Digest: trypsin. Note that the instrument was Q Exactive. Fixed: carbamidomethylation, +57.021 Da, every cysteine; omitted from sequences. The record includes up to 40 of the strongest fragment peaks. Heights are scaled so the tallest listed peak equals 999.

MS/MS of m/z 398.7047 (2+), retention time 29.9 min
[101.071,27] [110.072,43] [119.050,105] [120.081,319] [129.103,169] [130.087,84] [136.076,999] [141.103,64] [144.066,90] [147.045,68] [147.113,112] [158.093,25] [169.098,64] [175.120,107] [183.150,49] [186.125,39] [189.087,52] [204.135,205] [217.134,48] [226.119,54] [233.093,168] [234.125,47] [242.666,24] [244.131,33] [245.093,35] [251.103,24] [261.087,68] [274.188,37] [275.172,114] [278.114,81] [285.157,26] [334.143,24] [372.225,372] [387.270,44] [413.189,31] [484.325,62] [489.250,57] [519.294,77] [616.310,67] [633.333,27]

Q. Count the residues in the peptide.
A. Peptide length = 7 residues.

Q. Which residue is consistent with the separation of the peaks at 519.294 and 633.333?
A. They sit 114.039 apart, and that matches asparagine (N) (residue mass 114.043).

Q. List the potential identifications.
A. YNFPAGK
Posterior probability: 99%

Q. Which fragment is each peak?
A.
* 120.081 = imm(F)
* 129.103 = y1-18
* 130.087 = y1-17
* 136.076 = imm(Y)
* 141.103 = PA-28 internal
* 147.113 = y1
* 169.098 = PA internal
* 186.125 = y2-18
* 204.135 = y2
* 226.119 = PAG internal
* 261.087 = b2-17
* 275.172 = y3
* 278.114 = b2
* 372.225 = y4
* 519.294 = y5
* 616.310 = y6-17
* 633.333 = y6

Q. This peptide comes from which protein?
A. Malate dehydrogenase (Oxaloacetate-decarboxylating) (HMPREF9195_00503, A0AA87NTG2, Treponema medium), residues 149 to 155.

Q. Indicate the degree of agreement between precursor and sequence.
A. The mass error is +4.1 ppm, as the calculated m/z is 398.7030.

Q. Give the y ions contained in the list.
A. y1, y2, y3, y4, y5 and y6.